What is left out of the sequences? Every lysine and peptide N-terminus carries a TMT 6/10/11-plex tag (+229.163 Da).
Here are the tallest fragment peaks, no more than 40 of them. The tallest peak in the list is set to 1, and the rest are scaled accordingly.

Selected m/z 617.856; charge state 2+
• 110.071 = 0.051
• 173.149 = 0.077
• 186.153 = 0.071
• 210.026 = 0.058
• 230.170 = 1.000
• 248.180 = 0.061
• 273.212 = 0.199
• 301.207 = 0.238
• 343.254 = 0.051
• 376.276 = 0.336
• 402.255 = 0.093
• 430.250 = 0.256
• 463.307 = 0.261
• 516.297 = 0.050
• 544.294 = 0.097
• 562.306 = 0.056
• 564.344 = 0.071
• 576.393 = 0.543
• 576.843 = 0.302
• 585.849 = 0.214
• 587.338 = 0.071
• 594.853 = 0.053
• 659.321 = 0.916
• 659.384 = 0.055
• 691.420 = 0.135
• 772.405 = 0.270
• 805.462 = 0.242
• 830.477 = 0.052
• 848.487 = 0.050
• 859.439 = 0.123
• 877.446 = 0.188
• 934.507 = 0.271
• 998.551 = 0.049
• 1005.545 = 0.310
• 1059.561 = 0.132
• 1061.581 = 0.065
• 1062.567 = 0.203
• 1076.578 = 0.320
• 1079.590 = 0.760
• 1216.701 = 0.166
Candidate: AENDLSK
Probability correct: 99%
Next best: nothing close
Modifications: only the fixed ones
Theoretical neutral mass: 1233.6971 Da
What each peak is: 230.170 (tag ion) | 659.321 (b4) | 576.393 (y3) | 376.276 (y1) | 934.507 (y6) | 772.405 (b5) | 463.307 (y2) | 430.250 (b2) | 805.462 (y5) | 301.207 (b1) | 273.212 (a1) | 691.420 (y4) | 859.439 (b6) | 544.294 (b3) | 402.255 (a2) | 516.297 (a3)

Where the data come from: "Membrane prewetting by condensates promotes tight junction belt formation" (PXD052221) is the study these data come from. Sampled organism(s): Canis lupus familiaris. Recorded for this sample: strain: MDCK-II. Proteolytic enzyme: trypsin. The spectra were recorded on Orbitrap Fusion Lumos.